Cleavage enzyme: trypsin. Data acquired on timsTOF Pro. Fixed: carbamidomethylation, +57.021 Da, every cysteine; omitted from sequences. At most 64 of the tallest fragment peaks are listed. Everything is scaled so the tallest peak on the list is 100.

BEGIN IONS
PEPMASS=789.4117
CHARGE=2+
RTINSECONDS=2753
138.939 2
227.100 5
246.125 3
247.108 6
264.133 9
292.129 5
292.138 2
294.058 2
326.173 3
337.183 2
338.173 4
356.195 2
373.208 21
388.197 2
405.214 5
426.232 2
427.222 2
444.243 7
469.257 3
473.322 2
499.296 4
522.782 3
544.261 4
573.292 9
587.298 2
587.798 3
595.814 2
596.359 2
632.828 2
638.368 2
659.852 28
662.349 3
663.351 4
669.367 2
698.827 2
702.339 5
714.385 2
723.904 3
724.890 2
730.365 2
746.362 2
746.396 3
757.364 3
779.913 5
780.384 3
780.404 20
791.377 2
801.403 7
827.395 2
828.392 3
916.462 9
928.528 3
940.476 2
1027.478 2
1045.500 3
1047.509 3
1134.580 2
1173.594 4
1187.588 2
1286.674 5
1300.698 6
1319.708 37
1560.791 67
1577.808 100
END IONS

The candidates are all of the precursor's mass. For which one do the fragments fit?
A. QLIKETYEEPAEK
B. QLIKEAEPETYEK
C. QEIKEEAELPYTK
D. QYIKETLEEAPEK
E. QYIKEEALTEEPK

QYIKETLEEAPEK, listed as D.

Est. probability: 99%
Explained peaks:
- 264.13: a2
- 292.13: b2
- 373.21: y3
- 405.21: b3
- 426.23: y4-18
- 427.22: y4-17
- 444.24: y4
- 573.29: y5
- 587.30: y10^2
- 662.35: b5
- 702.34: y6
- 746.36: b6-17
- 780.40: p-18^2
- 916.46: y8
- 1027.48: y9-18
- 1045.50: y9
- 1134.58: b9
- 1173.59: y10
- 1187.59: b10-18
- 1286.67: y11
- 1577.81: p